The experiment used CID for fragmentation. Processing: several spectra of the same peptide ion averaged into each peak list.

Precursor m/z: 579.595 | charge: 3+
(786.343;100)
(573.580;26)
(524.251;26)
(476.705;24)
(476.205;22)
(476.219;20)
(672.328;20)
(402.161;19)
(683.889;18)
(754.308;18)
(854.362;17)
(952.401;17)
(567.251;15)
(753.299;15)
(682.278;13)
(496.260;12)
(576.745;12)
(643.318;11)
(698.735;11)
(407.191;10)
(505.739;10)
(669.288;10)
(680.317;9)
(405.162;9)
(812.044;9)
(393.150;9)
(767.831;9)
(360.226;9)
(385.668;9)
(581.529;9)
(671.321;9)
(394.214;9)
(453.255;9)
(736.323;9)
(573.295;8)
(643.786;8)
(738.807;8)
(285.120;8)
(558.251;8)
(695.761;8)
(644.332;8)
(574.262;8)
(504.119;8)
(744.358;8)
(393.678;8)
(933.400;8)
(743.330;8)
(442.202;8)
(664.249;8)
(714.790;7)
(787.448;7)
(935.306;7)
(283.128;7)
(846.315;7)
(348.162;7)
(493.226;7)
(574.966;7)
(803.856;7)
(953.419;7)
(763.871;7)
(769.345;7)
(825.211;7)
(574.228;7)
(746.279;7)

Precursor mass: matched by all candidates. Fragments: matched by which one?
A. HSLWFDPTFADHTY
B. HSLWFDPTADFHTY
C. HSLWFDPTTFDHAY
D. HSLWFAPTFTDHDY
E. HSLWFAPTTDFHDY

HSLWFDPTADFHTY, candidate B. b and y ions matched: 9 for A, 11 for B, 8 for C, 2 for D and 2 for E.

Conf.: confident
Fragment ions: y2 (283.128) | b6^2 (393.678) | y3-H2O (402.161) | b7^2 (442.202) | y8^2 (476.219) | a4 (496.260) | b4 (524.251) | y4 (567.251) | p-H2O^3 (573.580) | b10-H2O^2 (576.745) | y5-H2O (664.249) | int PTADFH (669.288) | b5 (671.321) | y5 (682.278) | y6 (753.299) | b13-H2O^2 (769.345) | b6 (786.343) | y7 (854.362) | y8-H2O (933.400)